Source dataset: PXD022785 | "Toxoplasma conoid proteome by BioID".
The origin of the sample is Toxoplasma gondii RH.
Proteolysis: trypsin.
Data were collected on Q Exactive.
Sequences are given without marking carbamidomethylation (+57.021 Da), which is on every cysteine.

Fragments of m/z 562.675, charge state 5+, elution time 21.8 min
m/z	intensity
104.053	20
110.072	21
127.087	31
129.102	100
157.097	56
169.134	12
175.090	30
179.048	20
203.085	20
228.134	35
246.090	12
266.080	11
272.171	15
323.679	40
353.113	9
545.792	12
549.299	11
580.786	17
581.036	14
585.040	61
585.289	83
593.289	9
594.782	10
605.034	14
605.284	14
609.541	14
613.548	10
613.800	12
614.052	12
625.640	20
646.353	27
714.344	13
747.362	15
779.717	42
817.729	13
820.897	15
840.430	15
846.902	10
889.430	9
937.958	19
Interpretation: GVAMNPVEHPHGGGNHQHIGHPSTVSR - 99%
Modified residues: none; Formula: C118H181N43O36S; Calculated monoisotopic mass: 2808.3375 Da; Intensity explained: 62%; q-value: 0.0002; Protein match: 60S ribosomal protein L8, putative (BN1205_045200, B9PU56); Location: 201-227; Species: Toxoplasma gondii; Measured neutral mass: 2808.339 Da
Peak identities: y5 at 549.299; y6 at 646.353; y6++ at 323.679; y8 at 840.430; y10++ at 545.792; y16++ at 820.897; y17++ at 889.430; y17+++ at 593.289; y18++ at 937.958; y18+++ at 625.640; y20+++ at 714.344; y21+++ at 747.362; y22+++ at 779.717; y23+++ at 817.729; b2 at 157.097; b3 at 228.134; b12-NH3++ at 605.284; a2 at 129.102; internal-AM-CO at 175.090; internal-AM at 203.085; internal-MN at 246.090; imm(M) at 104.053; imm(H) at 110.072